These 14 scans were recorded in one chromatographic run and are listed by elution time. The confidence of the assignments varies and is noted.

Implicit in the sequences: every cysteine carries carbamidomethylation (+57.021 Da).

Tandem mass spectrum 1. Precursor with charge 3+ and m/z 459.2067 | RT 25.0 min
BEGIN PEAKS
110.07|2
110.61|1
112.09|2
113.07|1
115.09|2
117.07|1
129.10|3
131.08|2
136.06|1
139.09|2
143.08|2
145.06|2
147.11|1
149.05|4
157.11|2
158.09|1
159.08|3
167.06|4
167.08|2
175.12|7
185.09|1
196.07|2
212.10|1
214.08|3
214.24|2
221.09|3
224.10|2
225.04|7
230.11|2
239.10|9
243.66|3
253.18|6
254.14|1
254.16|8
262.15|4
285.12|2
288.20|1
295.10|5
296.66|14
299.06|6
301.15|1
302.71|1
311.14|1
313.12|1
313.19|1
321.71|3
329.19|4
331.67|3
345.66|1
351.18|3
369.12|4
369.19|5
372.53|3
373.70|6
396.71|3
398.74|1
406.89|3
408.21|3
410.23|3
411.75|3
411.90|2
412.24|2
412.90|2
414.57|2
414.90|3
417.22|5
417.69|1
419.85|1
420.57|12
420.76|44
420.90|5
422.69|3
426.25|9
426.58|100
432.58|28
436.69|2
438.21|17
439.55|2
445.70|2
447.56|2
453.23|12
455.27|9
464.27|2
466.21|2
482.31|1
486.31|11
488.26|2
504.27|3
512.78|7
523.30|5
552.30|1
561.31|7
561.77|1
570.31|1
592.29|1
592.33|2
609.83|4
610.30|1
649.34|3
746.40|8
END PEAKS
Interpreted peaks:
112.09: immonium R-NH3
117.07: a2
145.06: b2
157.11: y1-H2O
158.09: y1-NH3
175.12: y1
214.08: b3-H2O
262.15: y5++
285.12: b4-H2O
296.66: y6-H3PO4++
329.19: y3
373.70: y8-H3PO4++
417.22: y9-H3PO4++
422.69: y8++
426.25: y4
466.21: y9++
488.26: y11-H3PO4++
523.30: y5
592.33: y6-H3PO4
649.34: y7-H3PO4
746.40: y8-H3PO4
Proposed sequence: GSSAAASPGS[Phospho]PPPGR, 99%

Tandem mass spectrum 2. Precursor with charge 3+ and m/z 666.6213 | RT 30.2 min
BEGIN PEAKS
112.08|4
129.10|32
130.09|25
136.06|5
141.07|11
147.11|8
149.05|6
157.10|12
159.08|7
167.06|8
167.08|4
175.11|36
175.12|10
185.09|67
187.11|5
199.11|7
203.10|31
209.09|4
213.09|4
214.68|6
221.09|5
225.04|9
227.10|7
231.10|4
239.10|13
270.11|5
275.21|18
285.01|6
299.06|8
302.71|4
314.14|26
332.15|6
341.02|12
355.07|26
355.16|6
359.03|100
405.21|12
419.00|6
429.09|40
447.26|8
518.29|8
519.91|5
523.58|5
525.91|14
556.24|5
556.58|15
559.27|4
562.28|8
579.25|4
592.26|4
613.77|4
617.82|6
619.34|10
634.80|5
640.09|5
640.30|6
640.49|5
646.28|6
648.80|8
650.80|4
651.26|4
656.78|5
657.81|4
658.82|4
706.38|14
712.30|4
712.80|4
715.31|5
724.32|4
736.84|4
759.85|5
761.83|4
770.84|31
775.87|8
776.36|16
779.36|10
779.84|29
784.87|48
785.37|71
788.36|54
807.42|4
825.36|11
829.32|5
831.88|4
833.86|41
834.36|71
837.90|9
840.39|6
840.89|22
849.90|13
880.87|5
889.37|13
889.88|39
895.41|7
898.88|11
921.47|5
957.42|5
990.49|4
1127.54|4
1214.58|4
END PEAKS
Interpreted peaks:
175.11: a2
175.12: y1
185.09: b2-H2O
203.10: b2
314.14: b3-H2O
332.15: b3
355.16: internal PEQ
405.21: y3
518.29: y4
556.24: y14+++
579.25: internal PEQSH
619.34: y5
656.78: y11++
706.38: y6
712.30: y12-NH3++
712.80: y12-NH3++ iso1
784.87: y14-H3PO4++
785.37: y14-H3PO4++ iso1
807.42: y7
833.86: y14++
834.36: y14++ iso1
889.37: y15-H2O++
921.47: y8
990.49: y9-H3PO4
1127.54: y10-H3PO4
1214.58: y11-H3PO4
Proposed sequence: TTEPEQSHS[Phospho]NTSTLTER, 90%; alternatively TTEPEQS[Phospho]HSNTSTLTER, 10%
Too few site-determining ions to place the modification firmly.

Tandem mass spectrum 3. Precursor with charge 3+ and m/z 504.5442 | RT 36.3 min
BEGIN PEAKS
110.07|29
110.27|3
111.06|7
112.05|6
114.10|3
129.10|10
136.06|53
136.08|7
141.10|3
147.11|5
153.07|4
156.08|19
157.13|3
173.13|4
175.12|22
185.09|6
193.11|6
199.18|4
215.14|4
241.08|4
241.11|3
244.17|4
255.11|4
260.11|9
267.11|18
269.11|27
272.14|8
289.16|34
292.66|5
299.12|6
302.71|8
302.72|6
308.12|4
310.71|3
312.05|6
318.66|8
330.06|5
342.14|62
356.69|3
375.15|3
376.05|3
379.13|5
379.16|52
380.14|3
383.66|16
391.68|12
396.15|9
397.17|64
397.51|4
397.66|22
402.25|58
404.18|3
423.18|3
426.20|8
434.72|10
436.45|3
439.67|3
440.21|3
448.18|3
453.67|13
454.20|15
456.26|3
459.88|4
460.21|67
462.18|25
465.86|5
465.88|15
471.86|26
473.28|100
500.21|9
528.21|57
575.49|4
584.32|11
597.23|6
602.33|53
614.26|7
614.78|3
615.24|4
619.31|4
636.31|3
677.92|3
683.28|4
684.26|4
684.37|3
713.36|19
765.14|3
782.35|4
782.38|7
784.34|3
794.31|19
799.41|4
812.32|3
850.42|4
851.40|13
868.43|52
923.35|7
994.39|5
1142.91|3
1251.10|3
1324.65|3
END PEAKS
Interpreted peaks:
110.07: immonium H
175.12: y1
241.11: a2
260.11: internal MQ
269.11: b2
272.14: y2-NH3
289.16: y2
292.66: y5-H2O++
299.12: b5-H2O++
308.12: b5++
356.69: y6-H2O++
379.16: b3-H2O
380.14: b3-NH3
397.17: b3
402.25: y3
456.26: y4-NH3
473.28: y4
500.21: a4
528.21: b4
584.32: y5-H2O
597.23: b5-H2O
602.33: y5
615.24: b5
684.26: b6-H3PO4
713.36: y6-NH3
799.41: y7-H3PO4
812.32: b7-H3PO4
Proposed sequence: HMQMSS[Phospho]QEALNR, 98%

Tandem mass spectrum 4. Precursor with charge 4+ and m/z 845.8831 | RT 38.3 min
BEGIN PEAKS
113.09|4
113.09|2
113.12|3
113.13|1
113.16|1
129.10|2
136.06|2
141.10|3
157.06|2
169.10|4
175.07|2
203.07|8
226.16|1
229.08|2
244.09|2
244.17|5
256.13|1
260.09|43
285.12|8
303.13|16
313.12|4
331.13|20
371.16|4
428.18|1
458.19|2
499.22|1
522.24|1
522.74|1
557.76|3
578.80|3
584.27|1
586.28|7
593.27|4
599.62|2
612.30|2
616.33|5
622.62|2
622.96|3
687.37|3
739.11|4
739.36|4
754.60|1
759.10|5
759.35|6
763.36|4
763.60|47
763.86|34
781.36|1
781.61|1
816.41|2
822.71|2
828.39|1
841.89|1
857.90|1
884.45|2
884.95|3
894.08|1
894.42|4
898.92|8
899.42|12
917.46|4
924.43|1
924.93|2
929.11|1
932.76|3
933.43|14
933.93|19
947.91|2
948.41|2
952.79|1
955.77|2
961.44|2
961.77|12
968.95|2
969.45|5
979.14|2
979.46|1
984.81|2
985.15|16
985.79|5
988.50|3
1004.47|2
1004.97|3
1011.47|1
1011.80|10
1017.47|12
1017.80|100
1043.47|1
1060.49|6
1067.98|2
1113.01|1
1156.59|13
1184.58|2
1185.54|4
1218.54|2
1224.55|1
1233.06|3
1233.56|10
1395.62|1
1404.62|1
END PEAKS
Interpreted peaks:
129.10: y1-H2O
175.07: a2
203.07: b2
226.16: y2-H2O
244.09: internal DGA
244.17: y2
256.13: internal PAS
260.09: b3
303.13: a4
313.12: b4-H2O
331.13: b4
371.16: internal PASD
428.18: b5
458.19: internal PASDS
499.22: b6
578.80: y12++
586.28: internal PASDSK
616.33: y6
622.62: y18+++
622.96: y18+++ iso1
687.37: y7
816.41: y8
884.45: y18-H3PO4++
884.95: y18-H3PO4++ iso1
894.08: y27+++
917.46: y9
924.43: y18-H2O++
924.93: y18-H2O++ iso1
933.43: y18++
933.93: y18++ iso1
961.44: y29+++
968.95: y19++
969.45: y19++ iso1
988.50: y10
1004.47: y20++
1004.97: y20++ iso1
1017.47: y31+++
1156.59: y12
1224.55: y25-NH3++
1233.06: y25++
Proposed sequence: SDGAPASDSKPGSSEAAPSSKET[Phospho]PAATEAPSSTPK, 45%; alternatively SDGAPASDSKPGSSEAAPSS[Phospho]KETPAATEAPSSTPK, 30%; alternatively SDGAPASDSKPGSSEAAPS[Phospho]SKETPAATEAPSSTPK, 20%
Too few site-determining ions to place the modification firmly.

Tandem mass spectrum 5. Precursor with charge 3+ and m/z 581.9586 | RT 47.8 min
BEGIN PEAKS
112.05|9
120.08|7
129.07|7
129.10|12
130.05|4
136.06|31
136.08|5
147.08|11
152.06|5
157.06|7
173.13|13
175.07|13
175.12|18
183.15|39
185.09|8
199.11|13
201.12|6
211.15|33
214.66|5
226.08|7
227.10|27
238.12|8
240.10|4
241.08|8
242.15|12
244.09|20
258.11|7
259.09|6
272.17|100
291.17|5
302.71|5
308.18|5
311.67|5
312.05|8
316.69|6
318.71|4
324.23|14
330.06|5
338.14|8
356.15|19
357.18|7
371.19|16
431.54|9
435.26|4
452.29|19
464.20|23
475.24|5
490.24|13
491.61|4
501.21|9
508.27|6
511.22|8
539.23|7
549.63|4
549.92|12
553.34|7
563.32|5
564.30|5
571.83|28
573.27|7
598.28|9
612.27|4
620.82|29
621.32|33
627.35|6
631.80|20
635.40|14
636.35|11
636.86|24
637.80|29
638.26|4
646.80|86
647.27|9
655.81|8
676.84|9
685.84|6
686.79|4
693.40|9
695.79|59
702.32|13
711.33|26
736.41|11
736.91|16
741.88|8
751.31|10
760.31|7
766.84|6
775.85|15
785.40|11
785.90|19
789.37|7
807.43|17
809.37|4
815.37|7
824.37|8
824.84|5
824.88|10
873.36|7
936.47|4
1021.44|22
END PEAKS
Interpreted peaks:
147.08: a2
157.06: b2-H2O
175.07: b2
175.12: y1
244.09: b3-H2O
357.18: b4-H2O
508.27: y8++
571.83: y10-H3PO4++
620.82: y10++
621.32: y10++ iso1
635.40: y5
636.35: y11-H3PO4++
736.41: y13-H3PO4++
736.91: y13-H3PO4++ iso1
741.88: y12++
785.40: y13++
785.90: y13++ iso1
Proposed sequence: SSSLEPQRGS[Phospho]PHLLR, 99%

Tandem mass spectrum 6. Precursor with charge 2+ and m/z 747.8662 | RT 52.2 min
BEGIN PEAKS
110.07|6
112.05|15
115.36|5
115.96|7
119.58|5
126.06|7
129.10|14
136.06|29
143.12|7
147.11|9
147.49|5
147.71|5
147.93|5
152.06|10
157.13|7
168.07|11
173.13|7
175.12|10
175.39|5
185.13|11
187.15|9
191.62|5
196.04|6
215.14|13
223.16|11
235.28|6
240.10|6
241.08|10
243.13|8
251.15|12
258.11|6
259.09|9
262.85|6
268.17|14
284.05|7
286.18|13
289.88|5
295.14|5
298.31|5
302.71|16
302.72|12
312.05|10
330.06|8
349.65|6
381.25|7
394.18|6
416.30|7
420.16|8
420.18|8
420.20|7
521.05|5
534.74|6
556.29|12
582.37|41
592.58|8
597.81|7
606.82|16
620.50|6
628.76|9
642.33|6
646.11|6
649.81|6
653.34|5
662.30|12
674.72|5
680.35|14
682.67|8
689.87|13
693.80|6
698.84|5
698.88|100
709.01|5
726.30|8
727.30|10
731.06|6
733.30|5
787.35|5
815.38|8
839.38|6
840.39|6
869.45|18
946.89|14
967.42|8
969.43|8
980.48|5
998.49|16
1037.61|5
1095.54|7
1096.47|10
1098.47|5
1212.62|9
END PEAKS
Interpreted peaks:
129.10: y1-H2O
147.11: y1
157.13: a2
185.13: b2
268.17: b3-H2O
286.18: b3
381.25: b4-H2O
416.30: y3
556.29: y10-H3PO4++
582.37: y5-H3PO4
606.82: y11-H3PO4++
642.33: y12-H3PO4++
680.35: y5
698.88: parent-H3PO4++
815.38: b8
869.45: y8-H3PO4
967.42: y8
998.49: y9-H3PO4
1096.47: y9
1212.62: y11-H3PO4
Proposed sequence: LATLEGDDPS[Phospho]LRK, 99%

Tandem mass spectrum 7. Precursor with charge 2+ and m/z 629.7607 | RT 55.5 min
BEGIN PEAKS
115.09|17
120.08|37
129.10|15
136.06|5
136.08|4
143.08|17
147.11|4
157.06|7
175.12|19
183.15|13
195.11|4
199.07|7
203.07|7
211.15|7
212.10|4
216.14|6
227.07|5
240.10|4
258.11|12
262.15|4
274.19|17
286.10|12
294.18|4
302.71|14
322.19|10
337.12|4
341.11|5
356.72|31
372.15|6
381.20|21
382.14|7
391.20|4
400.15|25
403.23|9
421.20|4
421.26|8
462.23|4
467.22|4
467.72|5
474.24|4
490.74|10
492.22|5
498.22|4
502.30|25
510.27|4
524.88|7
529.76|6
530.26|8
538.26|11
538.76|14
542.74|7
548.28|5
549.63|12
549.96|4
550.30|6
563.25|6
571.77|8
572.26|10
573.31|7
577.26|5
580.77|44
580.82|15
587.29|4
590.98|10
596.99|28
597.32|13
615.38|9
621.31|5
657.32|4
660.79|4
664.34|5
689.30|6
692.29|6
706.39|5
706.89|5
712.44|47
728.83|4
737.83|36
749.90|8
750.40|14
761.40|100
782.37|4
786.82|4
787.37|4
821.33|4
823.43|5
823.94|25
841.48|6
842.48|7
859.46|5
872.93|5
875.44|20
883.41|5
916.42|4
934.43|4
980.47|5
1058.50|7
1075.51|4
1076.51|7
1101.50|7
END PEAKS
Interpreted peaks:
120.08: immonium F
157.06: b2-H3PO4
175.12: y1
286.10: b3-H3PO4
322.19: y2
381.20: y6++
400.15: b4-H3PO4
421.26: y3
550.30: y4
580.77: parent-H3PO4++
587.29: internal PNEVF
664.34: y5
761.40: y6
875.44: y7
Proposed sequence: SS[Phospho]ENPNEVFR, 55%; alternatively S[Phospho]SENPNEVFR, 40%
Too few site-determining ions to place the modification firmly.

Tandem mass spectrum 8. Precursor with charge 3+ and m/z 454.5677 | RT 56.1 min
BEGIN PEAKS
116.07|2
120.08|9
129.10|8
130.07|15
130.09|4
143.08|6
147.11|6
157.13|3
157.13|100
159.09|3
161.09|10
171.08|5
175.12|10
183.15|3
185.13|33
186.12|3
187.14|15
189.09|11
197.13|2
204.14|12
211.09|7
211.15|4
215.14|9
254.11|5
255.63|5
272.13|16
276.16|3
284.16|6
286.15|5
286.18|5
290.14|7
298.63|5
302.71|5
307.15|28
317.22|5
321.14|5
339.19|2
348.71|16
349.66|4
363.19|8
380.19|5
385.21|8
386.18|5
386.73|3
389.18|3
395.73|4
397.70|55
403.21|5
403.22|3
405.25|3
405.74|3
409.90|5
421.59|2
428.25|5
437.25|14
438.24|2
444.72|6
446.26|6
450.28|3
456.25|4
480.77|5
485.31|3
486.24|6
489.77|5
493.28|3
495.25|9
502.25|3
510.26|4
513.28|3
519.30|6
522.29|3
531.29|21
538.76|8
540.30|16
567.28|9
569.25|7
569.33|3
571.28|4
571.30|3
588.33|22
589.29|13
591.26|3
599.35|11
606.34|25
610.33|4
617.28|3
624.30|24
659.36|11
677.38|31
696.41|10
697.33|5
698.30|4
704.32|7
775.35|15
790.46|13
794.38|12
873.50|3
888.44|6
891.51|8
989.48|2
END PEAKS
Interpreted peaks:
120.08: immonium F
157.13: a2
175.12: y1
185.13: b2
272.13: internal TST-H2O
286.18: b3
290.14: internal TST
339.19: y6-H3PO4++
395.73: y7-H3PO4++
403.22: internal ITST
444.72: y7++
446.26: y8-H3PO4++
450.28: y3
456.25: b5-H2O
486.24: y8-H2O++
489.77: y9-H3PO4++
495.25: y8++
519.30: y4-H3PO4
538.76: y9++
540.30: y10-H3PO4++
569.33: b6-H2O
589.29: y10++
606.34: y5-H3PO4
617.28: y4
677.38: y6-H3PO4
704.32: y5
775.35: y6
790.46: y7-H3PO4
888.44: y7
891.51: y8-H3PO4
989.48: y8
Proposed sequence: AITSTLASS[Phospho]FKR, 98%

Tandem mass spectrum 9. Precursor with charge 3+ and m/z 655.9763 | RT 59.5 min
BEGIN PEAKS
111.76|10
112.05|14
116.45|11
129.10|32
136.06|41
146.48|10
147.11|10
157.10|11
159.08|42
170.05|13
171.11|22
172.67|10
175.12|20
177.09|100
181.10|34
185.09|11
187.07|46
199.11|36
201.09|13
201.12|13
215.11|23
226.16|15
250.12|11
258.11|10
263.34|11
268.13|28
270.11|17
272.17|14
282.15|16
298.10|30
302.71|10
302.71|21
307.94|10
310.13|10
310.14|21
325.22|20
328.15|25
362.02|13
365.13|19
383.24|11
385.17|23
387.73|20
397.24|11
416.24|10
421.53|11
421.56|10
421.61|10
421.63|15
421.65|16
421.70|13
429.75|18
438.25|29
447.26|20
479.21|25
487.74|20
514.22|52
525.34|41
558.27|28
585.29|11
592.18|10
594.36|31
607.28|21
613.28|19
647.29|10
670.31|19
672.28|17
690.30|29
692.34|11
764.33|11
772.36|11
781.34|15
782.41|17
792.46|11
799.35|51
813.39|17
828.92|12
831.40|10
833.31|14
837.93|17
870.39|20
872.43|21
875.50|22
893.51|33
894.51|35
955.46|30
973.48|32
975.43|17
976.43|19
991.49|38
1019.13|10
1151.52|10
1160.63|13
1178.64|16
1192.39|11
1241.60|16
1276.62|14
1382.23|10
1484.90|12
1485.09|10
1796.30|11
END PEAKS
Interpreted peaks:
159.08: y2-H2O
177.09: y2
226.16: b2
258.11: internal GEA
310.14: internal PTE-H2O
325.22: b3
328.15: internal PTE
385.17: internal PTEG
397.24: internal PVTV
447.26: b9-H3PO4++
514.22: internal PTEGE
525.34: b5
585.29: internal PTTPTS
594.36: b6-H3PO4
613.28: internal PTSPTE
672.28: y7-H2O
690.30: y7
692.34: b6
772.36: b7-NH3
792.46: b8-H3PO4
872.43: b8-H2O
893.51: b9-H3PO4
894.51: b9-H3PO4 iso1
973.48: b9-H2O
975.43: y10
976.43: y10 iso1
991.49: b9
1178.64: b12-H3PO4
1276.62: b12
Proposed sequence: KPVTVS[Phospho]PTTPTSPTEGEAS, 90%

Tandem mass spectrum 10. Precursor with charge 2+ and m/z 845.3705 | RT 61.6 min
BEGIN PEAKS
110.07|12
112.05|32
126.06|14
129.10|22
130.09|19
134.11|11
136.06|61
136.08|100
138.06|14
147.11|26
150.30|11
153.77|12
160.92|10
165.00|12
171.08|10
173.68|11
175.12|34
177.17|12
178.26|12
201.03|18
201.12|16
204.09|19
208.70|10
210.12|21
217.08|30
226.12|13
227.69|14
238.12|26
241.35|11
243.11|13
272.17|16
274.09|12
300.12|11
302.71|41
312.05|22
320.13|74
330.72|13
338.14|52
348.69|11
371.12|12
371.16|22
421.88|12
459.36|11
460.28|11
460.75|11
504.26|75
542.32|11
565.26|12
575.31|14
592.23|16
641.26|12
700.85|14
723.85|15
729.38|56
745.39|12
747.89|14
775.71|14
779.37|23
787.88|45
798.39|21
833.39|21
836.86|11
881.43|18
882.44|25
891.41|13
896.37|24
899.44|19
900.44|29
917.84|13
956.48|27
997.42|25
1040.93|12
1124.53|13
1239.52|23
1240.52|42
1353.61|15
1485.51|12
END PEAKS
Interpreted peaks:
136.08: immonium Y
175.12: y1
320.13: b3-H2O
338.14: b3
504.26: y4
565.26: b5
729.38: y6
798.39: y7-H3PO4
836.86: parent-NH3++
896.37: y7
899.44: y8-H3PO4
997.42: y8
1239.52: y10
Proposed sequence: SSYLNQTS[Phospho]PQPTMR, 99%

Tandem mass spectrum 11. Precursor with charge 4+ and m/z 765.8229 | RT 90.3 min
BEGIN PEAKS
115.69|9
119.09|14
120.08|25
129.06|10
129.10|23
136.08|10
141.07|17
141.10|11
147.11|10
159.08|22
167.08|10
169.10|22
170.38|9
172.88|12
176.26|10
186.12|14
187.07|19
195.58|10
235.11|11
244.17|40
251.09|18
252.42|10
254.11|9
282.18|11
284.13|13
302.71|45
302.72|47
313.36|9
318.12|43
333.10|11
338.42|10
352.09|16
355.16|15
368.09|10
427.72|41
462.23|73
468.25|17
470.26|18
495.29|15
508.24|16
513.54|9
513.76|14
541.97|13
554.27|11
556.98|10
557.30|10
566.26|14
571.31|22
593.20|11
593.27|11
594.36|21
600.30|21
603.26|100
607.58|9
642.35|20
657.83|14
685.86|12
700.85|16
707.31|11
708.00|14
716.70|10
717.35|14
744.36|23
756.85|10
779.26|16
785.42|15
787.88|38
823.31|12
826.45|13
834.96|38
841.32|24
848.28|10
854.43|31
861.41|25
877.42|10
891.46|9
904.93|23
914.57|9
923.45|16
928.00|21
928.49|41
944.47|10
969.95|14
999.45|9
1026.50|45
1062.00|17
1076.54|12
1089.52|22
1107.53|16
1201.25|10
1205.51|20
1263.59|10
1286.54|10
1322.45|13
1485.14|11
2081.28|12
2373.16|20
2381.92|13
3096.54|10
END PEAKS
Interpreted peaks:
120.08: immonium F
129.10: y1-H2O
147.11: y1
186.12: y2-H2O
368.09: b3
513.76: y9++
566.26: b6-H3PO4
593.20: b5
700.85: y13++
708.00: y20+++
744.36: y14++
779.26: b7
787.88: y15++
841.32: b8-H3PO4
861.41: y16++
904.93: y17++
1026.50: y9
Proposed sequence: AES[Phospho]PQADCPSESFSSSSSLPHCLVSEGK, 90%

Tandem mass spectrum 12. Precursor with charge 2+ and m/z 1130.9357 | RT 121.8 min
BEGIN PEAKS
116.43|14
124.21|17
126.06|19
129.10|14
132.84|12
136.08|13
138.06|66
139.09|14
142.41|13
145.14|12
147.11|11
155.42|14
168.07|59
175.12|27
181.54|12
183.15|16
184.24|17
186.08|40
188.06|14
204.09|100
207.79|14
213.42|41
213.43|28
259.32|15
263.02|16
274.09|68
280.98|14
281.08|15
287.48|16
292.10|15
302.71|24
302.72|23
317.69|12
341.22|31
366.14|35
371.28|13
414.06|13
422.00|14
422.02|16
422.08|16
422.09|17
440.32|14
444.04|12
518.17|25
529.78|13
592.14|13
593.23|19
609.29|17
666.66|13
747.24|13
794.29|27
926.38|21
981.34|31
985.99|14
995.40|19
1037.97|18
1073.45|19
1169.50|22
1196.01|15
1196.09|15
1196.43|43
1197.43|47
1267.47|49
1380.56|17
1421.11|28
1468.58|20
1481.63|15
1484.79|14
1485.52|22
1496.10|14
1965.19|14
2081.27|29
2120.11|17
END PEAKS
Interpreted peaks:
129.10: y1-H2O
147.11: y1
518.17: b5
747.24: y6
794.29: b7
981.34: y8
1169.50: y11-H3PO4
1196.43: y10
1197.43: y10 iso1
1267.47: y11
1380.56: y12
Proposed sequence: SGEEDFESLASQFSDCS[Phospho]SAK, 50%; alternatively SGEEDFESLASQFSDCSS[Phospho]AK, 40%
Too few site-determining ions to place the modification firmly.

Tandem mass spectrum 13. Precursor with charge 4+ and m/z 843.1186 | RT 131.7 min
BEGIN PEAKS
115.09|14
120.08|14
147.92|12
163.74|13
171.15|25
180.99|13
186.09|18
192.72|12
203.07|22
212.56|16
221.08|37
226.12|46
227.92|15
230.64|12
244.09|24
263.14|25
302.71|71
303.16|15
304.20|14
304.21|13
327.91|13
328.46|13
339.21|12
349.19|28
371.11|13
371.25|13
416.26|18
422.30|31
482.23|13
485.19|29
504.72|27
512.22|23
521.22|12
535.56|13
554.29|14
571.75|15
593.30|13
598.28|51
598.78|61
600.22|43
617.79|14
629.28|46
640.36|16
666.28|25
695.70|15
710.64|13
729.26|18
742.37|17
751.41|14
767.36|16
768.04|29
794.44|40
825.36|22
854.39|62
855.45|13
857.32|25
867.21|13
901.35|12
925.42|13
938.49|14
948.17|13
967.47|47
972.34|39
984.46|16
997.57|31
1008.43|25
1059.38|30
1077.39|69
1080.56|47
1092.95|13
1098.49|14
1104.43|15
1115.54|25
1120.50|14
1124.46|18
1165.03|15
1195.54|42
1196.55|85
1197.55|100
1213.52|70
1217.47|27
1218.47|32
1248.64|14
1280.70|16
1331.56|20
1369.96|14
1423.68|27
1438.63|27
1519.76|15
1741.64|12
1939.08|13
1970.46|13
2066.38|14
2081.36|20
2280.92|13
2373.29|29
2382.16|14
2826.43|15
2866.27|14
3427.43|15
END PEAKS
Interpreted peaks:
203.07: y2-H2O
221.08: y2
349.19: b4-H3PO4
825.36: b8
1059.38: y10-H2O
1077.39: y10
1115.54: b12-H3PO4
1124.46: b11-H2O
1213.52: b12
1438.63: b14
Proposed sequence: APPT[Phospho]PPPSTDTAPQPDSSLEILPEEEDEGADS, 45%; alternatively APPTPPPS[Phospho]TDTAPQPDSSLEILPEEEDEGADS, 15%; alternatively none of these, 40%
Too few site-determining ions to place the modification firmly.

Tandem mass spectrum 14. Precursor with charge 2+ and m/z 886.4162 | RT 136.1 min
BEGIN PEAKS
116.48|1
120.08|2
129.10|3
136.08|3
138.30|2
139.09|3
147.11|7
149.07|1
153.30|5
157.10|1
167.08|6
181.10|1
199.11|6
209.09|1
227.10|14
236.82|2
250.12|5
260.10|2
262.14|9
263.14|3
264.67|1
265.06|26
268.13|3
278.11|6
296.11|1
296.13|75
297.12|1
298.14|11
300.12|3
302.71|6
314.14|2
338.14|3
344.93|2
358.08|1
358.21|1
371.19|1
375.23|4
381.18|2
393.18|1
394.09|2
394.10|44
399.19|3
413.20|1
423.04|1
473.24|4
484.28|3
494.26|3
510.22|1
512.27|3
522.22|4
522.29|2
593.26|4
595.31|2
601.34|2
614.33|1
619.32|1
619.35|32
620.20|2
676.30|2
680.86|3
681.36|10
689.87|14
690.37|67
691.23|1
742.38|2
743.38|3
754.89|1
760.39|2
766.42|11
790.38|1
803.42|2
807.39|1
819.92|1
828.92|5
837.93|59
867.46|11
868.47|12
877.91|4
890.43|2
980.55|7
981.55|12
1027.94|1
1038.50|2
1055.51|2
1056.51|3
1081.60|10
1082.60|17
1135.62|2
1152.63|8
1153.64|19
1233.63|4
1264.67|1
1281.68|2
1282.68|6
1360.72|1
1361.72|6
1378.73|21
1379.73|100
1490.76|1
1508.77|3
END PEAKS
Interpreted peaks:
120.08: immonium F
129.10: y1-H2O
147.11: y1
167.08: b2-H3PO4
199.11: internal PE-CO
209.09: internal PE-H2O
227.10: internal PE
262.14: y2
265.06: b2
296.13: b3-H3PO4
298.14: internal PEA
358.21: internal PFL
375.23: y3
393.18: b4-H3PO4
394.10: b3
399.19: internal PEAT
473.24: internal PFLD
512.27: internal PEATL
522.22: b5-H3PO4
522.29: y4
593.26: b6-H3PO4
601.34: y5-H2O
619.35: y5
620.20: b5
680.86: y12-H2O++
689.87: y12++
691.23: b6
766.42: y6
807.39: b8-H3PO4
867.46: y7
868.47: y7 iso1
877.91: parent-NH3++
980.55: y8
1055.51: b10-H3PO4
1081.60: y9
1152.63: y10
1281.68: y11
1360.72: y12-H2O
1378.73: y12
Proposed sequence: S[Phospho]PEPEATLTFPFLDK, 99%

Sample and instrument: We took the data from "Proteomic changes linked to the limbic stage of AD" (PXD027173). The sample originates from Homo sapiens. Conditions of this sample: material: brain tissue, perirhinal cortex; clinical group: Alzheimer's disease (Braak stage III-IV); extract: Fe(III)-IMAC phosphopeptide enrichment. The peptides result from digestion with trypsin. MS/MS on Q Exactive HF, fragmentation by HCD.